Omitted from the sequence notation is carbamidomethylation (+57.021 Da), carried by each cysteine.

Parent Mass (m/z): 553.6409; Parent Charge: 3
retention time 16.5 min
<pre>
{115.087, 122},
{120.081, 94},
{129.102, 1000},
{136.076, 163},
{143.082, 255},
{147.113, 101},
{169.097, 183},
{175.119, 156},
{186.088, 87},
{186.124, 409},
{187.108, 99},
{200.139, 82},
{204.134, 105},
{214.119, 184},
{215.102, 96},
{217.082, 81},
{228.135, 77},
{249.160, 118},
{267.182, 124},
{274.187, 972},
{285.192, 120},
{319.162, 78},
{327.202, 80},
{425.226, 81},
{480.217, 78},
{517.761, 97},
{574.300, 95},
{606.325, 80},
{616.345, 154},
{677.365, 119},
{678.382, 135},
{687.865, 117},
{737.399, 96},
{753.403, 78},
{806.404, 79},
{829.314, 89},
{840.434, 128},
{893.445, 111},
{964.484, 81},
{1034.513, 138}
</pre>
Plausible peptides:
#1 GKVNLIGHSHGGLDVR - almost certain
Mods: none | Calculated monoisotopic mass: 1657.9012 Da | Precursor mass error: -0.2 ppm | Matched intensity: 53% | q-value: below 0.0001 | Protein's organism: Myxococcus xanthus | Order not fixed by the main ion series: G1-K2, N4-L5, G7-H8, G11-D14
Peaks accounted for:
y2 274.19
b2 186.12
internal VN 214.12
b2-NH3 169.10
y1 175.12
y6 616.35
y10 1034.51
y8 840.43
b3-H2O 267.18
b3 285.19
y13^2 687.87
internal DV-CO 187.11
y10^2 517.76
internal DV 215.10
y14^2 737.40
y11^2 574.30
internal NL-CO 200.14
internal VNL 327.20
y7 753.40
internal NL 228.14

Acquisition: The sample analysed here came from Myxococcus xanthus DK 1622. The sample: strain: DK1622 derivative. Proteins were cut into peptides with trypsin. Instrument | Q Exactive.